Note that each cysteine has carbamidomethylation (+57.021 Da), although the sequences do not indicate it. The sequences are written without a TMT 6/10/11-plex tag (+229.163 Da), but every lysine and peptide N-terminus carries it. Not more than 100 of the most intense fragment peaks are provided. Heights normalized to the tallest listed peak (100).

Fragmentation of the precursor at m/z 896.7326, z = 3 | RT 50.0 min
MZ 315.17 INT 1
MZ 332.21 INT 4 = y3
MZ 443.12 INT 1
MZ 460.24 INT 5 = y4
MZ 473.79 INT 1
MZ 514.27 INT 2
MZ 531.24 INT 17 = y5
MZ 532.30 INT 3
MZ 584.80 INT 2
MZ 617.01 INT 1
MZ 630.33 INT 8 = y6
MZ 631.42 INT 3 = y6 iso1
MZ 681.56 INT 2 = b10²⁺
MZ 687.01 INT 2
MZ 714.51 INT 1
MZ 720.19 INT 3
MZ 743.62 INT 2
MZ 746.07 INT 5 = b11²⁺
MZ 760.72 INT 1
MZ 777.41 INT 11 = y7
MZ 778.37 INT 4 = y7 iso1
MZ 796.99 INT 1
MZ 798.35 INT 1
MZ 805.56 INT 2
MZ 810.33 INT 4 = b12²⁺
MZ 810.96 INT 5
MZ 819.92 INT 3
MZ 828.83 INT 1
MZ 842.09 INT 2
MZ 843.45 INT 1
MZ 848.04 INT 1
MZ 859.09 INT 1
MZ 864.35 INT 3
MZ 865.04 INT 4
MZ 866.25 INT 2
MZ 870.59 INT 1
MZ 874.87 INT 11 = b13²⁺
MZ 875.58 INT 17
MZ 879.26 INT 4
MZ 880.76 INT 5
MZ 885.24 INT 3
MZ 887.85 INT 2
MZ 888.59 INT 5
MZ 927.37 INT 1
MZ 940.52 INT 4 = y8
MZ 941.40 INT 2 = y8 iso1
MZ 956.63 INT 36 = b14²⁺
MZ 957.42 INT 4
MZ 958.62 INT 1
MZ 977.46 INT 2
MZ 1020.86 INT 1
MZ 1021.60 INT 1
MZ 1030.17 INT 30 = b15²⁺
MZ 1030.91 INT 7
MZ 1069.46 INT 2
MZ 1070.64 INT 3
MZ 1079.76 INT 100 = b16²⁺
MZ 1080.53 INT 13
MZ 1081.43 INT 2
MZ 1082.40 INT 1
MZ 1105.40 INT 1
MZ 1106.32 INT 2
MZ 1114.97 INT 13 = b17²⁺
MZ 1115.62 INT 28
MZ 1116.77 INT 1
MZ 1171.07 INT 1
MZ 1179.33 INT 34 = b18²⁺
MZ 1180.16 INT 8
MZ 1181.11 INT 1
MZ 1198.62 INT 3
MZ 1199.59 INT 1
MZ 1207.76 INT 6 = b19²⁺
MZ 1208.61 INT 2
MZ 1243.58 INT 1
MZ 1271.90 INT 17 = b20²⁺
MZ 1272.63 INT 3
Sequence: SSQREEGDNEEEEYFVAQGQQ
Confidence: 99%
Chemical formula: C108[13C]4H167N30[15N]O46
Matched intensity: 64%
Bond coverage: 11 of 20
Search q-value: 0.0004
From protein: Solute carrier family 35 member C2 (SLC35C2, Q9NQQ7)
Position in protein: 345-365
Precursor neutral mass: 2687.176 Da
Order not shown by the fragments: S1-E10

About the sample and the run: Taxonomy: Homo sapiens. Conditions of this sample: fraction: 2. The enzyme used for digestion was trypsin. Acquisition details: instrument Orbitrap Fusion Lumos, fragmentation CID. Expect fragment mass errors of up to 0.5 m/z.